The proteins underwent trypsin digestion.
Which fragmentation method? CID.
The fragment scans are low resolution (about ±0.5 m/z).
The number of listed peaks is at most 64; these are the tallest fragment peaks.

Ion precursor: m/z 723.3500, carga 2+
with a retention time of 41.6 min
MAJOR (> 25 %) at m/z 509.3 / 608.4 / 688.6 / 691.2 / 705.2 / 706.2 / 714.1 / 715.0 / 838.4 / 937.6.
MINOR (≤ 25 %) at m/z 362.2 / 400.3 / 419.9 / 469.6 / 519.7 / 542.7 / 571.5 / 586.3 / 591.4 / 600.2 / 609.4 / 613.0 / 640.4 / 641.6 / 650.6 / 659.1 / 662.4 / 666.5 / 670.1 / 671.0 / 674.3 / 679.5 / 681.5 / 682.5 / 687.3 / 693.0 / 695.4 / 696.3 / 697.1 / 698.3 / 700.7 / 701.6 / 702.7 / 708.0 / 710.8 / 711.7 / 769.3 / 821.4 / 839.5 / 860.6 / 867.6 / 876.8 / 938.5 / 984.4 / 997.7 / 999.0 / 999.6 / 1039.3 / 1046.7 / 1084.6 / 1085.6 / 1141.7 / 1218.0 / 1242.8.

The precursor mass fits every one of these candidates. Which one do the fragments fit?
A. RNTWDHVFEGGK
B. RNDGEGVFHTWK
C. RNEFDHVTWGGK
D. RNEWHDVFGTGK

The peptide is RNEWHDVFGTGK (D). How many b and y ions match? 2 for A, 2 for B, 6 for C and 17 for D.

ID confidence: 99%
Fragment annotation:
mz,ion
362.2,y4
509.3,y5 +F
608.4,y6 +V
860.6,y8 +HD
1046.7,y9 +W
400.3,b3 +RNE
586.3,b4 +W
838.4,b6 +HD
419.9,b6 2+
937.6,b7 +V
1084.6,b8 +F
1141.7,b9 +G
571.5,b9 2+
1242.8,b10 +T
591.4,y6-NH3
705.2,b5-H2O
821.4,b6-NH3
695.4,a5
714.1,precursor-H2O 2+
609.4,y6 M+1
839.5,b6 M+1
938.5,b7 M+1
1085.6,b8 M+1